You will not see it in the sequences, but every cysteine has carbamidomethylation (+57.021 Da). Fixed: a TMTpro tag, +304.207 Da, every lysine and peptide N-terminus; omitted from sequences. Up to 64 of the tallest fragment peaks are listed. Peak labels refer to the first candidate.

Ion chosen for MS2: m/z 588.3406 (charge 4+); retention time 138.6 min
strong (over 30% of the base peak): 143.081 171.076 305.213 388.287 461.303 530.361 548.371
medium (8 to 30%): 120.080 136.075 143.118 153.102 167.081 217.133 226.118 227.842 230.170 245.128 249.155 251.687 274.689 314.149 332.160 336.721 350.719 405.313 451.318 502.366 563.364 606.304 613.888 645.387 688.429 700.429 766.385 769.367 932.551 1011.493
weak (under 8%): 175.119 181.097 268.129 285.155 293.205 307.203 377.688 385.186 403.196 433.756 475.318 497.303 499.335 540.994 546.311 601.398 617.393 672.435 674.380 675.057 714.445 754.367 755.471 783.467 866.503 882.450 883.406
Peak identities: 451.32 = y1, 499.34 = y4++, 563.36 = y6++, 613.89 = y7++, 606.30 = b3, 769.37 = b4, 882.45 = b5, 1011.49 = b6, 136.08 = Imm-Y, 305.21 = cleaved tag
Plausible peptides:
1. ADDYIEITGAGGKK	probable
Molecular formula: C86[13C]21H175N19[15N]6O32
Monoisotopic mass: 2349.3362 Da
Error: -1.2 ppm
Share of listed intensity explained: 19%
Cleavages seen: 8 of 13
From protein: Deoxynucleoside triphosphate triphosphohydrolase SAMHD1 (SAMHD1, Q9Y3Z3)
Location: 393-406
Measured neutral mass: 2349.333 Da
Order taken from the database: A1-D3, G9-A10, G11-K13

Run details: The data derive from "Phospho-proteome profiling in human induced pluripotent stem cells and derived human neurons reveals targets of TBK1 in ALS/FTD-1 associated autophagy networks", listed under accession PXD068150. Sample: Homo sapiens. The digest was prepared with trypsin. Precursors were fragmented using HCD.